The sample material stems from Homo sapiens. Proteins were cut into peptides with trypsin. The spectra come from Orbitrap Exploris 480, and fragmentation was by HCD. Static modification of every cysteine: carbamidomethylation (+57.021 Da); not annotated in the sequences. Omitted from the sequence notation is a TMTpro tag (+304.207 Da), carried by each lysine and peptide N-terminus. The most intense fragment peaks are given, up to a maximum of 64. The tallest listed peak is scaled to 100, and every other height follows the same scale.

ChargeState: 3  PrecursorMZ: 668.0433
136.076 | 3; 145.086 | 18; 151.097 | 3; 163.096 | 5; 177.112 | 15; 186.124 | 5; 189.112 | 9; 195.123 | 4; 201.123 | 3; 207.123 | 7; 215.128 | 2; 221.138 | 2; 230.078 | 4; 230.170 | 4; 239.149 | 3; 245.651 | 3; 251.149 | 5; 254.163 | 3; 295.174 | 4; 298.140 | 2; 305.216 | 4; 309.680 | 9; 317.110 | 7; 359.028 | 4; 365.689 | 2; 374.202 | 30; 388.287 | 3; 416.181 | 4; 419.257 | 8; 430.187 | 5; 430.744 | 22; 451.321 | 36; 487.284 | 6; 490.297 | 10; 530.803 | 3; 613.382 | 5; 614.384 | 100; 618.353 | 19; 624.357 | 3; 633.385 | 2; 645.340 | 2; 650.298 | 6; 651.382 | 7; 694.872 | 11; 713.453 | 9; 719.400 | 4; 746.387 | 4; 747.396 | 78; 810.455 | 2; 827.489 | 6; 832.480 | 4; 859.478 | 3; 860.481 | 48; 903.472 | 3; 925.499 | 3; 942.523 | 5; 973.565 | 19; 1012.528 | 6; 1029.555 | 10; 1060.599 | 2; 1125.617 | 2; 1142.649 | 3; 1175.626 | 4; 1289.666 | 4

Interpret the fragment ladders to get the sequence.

Charge 3+ and m/z 668.0433 put the neutral mass of the precursor at 2001.108 Da.

y series from the C-terminal end, starting value H2O + H+ (19.018):
y1 451.321: +432.303 = K(+304.21)
y2 614.384: +163.063 = Y
y3 713.453: +99.069 = V
y4 827.489: +114.036 = N
y5 942.523: +115.034 = D
y6 1029.555: +87.032 = S
y7 1142.649: +113.094 = L/I
Delta mass, final y ion to intact peptide (MH+): 859.47 = an unread stretch

The b series goes from the N-terminus, and its starting value is a proton (1.007):
b1 419.257: +418.250 = N with the terminal +304.21
b2 490.297: +71.040 = A
b3 618.353: +128.056 = Q
b4 747.396: +129.043 = E
b5 860.481: +113.085 = L/I
b6 973.565: +113.084 = L/I
b7 1060.599: +87.034 = S
b8 1175.626: +115.027 = D
b9 1289.666: +114.040 = N
Interval from the last b ion to the full peptide (MH+ less H2O): 694.44 = an unread stretch

NAQEILSDNVYK matches; calculated mass 2001.103 Da. The mass differences alone cannot distinguish L from I.

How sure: 0.99
Fragment ions: 614.38 is y2 | 747.40 is b4 | 860.48 is b5 | 451.32 is y1 | 973.57 is b6 | 618.35 is b3 | 1029.56 is y6 | 490.30 is b2 | 713.45 is y3 | 419.26 is b1 | 317.11 is internal-SDN | 827.49 is y4 | 1012.53 is y6-17 | 942.52 is y5 | 430.19 is internal-LSDN | 719.40 is a4 | 1289.67 is b9 | 416.18 is internal-SDNV | 832.48 is a5 | 1175.63 is b8 | 230.08 is internal-DN | 305.22 is intact tag | 136.08 is Imm-Y | 925.50 is y5-17 | 201.12 is internal-LS | 1142.65 is y7 | 1125.62 is y7-17 | 1060.60 is b7